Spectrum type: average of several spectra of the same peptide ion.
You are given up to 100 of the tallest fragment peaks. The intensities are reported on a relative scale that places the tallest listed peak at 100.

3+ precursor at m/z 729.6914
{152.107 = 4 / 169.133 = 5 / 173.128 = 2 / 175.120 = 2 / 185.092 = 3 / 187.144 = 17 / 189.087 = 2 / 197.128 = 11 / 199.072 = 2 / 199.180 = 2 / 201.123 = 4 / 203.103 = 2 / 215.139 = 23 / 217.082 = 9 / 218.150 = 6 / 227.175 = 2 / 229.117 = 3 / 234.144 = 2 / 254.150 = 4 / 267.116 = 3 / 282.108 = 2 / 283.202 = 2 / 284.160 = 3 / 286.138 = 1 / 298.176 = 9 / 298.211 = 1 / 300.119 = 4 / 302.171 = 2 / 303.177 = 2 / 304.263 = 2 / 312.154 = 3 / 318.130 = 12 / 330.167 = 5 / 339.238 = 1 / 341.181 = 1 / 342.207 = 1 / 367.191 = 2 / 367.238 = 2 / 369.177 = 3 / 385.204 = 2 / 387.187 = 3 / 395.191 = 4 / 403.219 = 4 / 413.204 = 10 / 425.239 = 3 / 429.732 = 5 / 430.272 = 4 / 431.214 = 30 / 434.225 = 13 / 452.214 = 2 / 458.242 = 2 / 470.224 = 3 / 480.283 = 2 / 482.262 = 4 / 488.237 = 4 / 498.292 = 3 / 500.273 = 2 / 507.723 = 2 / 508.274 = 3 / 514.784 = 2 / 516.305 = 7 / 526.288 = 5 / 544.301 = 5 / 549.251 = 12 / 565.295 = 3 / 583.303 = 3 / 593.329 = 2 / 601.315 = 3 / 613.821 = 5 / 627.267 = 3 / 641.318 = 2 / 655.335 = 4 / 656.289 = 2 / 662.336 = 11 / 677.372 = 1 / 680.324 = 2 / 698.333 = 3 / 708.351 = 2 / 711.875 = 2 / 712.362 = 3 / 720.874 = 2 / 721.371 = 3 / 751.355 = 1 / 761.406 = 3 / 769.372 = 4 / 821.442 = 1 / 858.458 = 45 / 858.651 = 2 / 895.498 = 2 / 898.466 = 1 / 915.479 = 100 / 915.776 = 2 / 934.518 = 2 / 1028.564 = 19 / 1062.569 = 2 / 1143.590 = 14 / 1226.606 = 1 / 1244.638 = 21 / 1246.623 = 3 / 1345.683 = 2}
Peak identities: 169.133 (internal PV-CO) | 185.092 (internal TT-H2O) | 187.144 (internal LT-CO) | 189.087 (internal TD-CO) | 197.128 (internal PV) | 199.072 (internal TD-H2O) | 201.123 (y2-NH3) | 203.103 (internal TT) | 215.139 (internal LT) | 217.082 (internal TD) | 218.150 (y2) | 229.117 (internal DI) | 254.150 (internal GPV) | 286.138 (internal DIG) | 300.119 (internal TTD-H2O) | 318.130 (internal TTD) | 330.167 (y3-NH3) | 367.238 (internal IGPV) | 387.187 (internal TDIG) | 425.239 (internal PVID) | 429.732 (y8²⁺) | 431.214 (internal LTTD) | 434.225 (y4) | 458.242 (y9²⁺) | 514.784 (y10²⁺) | 549.251 (y5) | 613.821 (y12-H2O²⁺) | 641.318 (internal PVIDSE) | 662.336 (y6) | 708.351 (precursor-CH4SO³⁺) | 721.371 (y14-NH3²⁺) | 761.406 (y7) | 858.458 (y8) | 915.479 (y9) | 1028.564 (y10) | 1143.590 (y11) | 1244.638 (y12) | 1345.683 (y13)
Candidate sequences:
1) [Succinyl]-M[Oxidation]GNPGRLTTDIGPVIDSEAK	probable, 95%
Calculated monoisotopic mass: 2186.0525 Da; Matched intensity: 71%; Backbone bonds with an ion: 11 of 19; Protein: Bifunctional protein PutA (putA, P09546); Protein positions: 946-965; Species: Escherichia coli

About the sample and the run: The biological source of the sample is Escherichia coli. Peptide fragmentation: HCD.